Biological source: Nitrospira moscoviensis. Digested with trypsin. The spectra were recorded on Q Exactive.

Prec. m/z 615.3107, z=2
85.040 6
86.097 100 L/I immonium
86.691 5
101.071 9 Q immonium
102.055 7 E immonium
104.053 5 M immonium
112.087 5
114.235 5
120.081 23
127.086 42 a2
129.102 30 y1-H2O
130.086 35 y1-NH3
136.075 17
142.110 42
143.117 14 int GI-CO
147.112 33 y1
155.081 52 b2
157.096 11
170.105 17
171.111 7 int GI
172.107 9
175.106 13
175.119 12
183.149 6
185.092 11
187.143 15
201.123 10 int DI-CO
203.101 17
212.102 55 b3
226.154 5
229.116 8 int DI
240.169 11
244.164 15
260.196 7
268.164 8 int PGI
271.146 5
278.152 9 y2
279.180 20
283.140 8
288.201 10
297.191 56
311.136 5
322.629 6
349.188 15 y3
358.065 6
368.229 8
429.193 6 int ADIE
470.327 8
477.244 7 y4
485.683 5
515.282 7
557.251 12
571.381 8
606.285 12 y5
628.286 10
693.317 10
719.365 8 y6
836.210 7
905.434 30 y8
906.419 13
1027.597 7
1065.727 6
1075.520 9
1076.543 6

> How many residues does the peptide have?
12 residues long.

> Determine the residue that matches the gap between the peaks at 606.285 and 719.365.
The gap is 113.080, which matches leucine or isoleucine (L/I), residue mass 113.084.

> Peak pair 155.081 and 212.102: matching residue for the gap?
Measured gap 57.021 versus residue mass 57.021: a match to glycine (G).

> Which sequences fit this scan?
GPGIADIEQAMK [almost certain]

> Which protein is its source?
Serine/threonine-protein kinase RsbT (rsbT, A0A0K2GEQ4), residues 82 to 93.

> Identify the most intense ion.
m/z 86.097 is identified as L/I immonium, representing the immonium ion of leucine or isoleucine.